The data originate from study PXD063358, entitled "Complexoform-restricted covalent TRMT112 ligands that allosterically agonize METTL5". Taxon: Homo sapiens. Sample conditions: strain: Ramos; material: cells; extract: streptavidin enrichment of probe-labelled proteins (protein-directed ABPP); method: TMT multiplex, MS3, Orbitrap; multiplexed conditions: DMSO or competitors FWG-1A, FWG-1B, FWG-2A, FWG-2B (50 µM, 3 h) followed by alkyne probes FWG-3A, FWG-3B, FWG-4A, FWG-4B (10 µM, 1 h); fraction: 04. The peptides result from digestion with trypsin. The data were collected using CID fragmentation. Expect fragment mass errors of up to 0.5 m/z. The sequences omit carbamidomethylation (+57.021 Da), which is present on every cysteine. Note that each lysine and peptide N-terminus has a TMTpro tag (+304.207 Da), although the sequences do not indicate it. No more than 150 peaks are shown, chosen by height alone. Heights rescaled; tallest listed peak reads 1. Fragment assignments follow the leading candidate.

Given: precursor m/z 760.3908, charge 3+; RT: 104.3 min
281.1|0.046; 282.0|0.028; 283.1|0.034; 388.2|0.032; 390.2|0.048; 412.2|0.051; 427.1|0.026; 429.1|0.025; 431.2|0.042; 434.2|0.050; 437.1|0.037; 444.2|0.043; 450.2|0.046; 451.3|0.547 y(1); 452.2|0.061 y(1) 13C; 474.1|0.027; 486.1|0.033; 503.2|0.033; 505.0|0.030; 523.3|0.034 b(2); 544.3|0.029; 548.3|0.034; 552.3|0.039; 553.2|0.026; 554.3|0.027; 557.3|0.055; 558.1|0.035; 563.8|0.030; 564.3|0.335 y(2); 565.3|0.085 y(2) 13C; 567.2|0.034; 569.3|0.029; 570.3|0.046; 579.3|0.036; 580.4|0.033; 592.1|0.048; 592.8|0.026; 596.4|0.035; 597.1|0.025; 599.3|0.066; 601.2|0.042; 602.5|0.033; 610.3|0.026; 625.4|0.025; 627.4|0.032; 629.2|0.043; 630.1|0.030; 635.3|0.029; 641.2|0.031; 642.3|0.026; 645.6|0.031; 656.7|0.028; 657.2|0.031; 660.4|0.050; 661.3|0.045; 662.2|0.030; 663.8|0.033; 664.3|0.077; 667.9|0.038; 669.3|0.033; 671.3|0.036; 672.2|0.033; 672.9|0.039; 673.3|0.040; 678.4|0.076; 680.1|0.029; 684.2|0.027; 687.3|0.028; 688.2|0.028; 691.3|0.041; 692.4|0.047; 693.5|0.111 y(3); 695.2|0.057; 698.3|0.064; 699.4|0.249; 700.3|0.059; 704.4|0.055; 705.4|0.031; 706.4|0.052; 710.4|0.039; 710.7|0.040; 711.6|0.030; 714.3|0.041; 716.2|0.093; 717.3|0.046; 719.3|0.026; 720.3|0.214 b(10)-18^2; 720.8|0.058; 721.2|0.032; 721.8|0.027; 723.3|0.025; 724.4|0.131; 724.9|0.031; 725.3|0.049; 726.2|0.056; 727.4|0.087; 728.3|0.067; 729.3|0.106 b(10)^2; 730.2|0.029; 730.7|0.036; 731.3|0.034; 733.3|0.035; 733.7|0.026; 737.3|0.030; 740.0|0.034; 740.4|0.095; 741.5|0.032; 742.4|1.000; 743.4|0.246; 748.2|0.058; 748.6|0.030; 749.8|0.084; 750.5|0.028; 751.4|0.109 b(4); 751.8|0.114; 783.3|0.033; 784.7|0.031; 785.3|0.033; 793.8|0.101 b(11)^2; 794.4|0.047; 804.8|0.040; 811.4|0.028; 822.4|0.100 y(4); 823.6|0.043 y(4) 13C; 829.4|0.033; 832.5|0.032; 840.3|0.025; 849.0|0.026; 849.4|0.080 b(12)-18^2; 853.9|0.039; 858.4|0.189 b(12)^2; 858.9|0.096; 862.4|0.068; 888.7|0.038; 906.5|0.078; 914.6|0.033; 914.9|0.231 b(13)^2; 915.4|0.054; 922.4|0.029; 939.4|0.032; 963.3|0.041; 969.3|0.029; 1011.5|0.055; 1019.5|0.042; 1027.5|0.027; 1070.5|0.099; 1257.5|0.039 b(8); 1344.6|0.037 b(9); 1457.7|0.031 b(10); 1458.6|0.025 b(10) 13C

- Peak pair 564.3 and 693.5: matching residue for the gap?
  Spacing 129.2 -> glutamate (E), residue mass 129.0.

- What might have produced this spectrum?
  AFLDEDDM[+15.9949]SLEEIK (99%)